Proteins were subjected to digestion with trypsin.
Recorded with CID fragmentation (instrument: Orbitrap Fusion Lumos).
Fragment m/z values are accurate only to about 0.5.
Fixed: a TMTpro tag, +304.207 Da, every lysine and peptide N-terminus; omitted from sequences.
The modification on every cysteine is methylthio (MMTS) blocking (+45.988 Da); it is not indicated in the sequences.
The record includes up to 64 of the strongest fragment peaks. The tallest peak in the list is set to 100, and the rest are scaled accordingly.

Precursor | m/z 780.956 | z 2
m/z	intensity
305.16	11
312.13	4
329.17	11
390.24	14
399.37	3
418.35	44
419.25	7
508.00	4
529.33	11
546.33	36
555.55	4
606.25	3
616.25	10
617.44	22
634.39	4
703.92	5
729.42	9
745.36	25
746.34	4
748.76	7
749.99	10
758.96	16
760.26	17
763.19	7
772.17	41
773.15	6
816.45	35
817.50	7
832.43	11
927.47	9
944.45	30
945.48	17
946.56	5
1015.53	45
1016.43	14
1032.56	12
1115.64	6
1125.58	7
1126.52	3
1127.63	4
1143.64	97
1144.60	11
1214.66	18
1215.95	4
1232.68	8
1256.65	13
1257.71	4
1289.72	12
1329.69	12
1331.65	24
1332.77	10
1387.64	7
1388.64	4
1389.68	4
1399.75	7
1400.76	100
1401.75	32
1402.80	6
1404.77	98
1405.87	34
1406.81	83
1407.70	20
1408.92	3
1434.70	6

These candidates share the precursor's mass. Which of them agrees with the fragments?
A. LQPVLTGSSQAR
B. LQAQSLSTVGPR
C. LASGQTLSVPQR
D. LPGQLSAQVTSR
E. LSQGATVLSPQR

The peptide is LQAQSLSTVGPR (B). Number of matched b and y ions: 5 for A, 17 for B, 2 for C, 3 for D and 2 for E.

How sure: very high
Fragment ions:
312.13  y_3-NH3
329.17  y_3
390.24  a_1
418.35  b_1
419.25  b_1+i
529.33  y_5 or b_2-NH3
546.33  b_2
616.25  y_6
617.44  b_3
729.42  y_7
745.36  b_4
746.34  b_4+i
772.17  precursor-H2O^2
816.45  y_8
817.50  y_8+i
832.43  b_5
927.47  y_9-NH3 or b_6-H2O
944.45  y_9
1015.53  y_10
1016.43  y_10+i
1032.56  b_7
1115.64  b_8-H2O
1125.58  y_11-H2O
1143.64  y_11
1144.60  y_11+i
1214.66  b_9-H2O
1232.68  b_9
1289.72  b_10